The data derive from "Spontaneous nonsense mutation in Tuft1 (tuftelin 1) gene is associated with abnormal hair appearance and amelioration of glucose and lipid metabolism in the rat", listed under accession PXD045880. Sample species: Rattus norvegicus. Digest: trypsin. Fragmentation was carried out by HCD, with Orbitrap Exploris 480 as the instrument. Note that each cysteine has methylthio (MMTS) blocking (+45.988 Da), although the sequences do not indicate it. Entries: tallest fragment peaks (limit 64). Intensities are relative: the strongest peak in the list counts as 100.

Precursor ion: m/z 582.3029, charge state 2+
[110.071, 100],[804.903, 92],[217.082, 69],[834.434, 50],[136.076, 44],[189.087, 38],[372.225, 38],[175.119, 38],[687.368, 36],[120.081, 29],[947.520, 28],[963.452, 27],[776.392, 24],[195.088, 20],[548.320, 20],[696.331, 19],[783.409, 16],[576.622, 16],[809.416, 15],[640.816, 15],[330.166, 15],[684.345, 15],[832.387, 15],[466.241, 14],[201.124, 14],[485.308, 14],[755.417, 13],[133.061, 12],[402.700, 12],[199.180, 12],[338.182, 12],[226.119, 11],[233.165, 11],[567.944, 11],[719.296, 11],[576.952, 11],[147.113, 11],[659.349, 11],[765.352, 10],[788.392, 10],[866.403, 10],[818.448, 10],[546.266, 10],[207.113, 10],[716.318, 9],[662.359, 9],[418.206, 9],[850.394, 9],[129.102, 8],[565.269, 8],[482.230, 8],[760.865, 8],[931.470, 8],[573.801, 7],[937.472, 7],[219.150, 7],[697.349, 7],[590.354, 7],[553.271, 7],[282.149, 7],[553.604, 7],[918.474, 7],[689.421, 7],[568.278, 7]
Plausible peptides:
1. SELFSDLPQK (99%)
Mods: none
Molecular formula: C52H82N12O18
Calculated mass: 1162.5870 Da
Matched intensity: 29%
Bond coverage: 6 of 9
Protein: Probable arginine--tRNA ligase, mitochondrial (Rars2, B0BNA3)
Location: 116-125
Residues the ladder does not order: S1-E2, S5-D6, P8-Q9
Explained peaks:
mz,ion
120.081,imm. F
129.102,y1-H2O
147.113,y1
189.087,a2
217.082,b2
330.166,b3
372.225,y3
485.308,y4
687.368,y6
834.434,y7
947.520,y8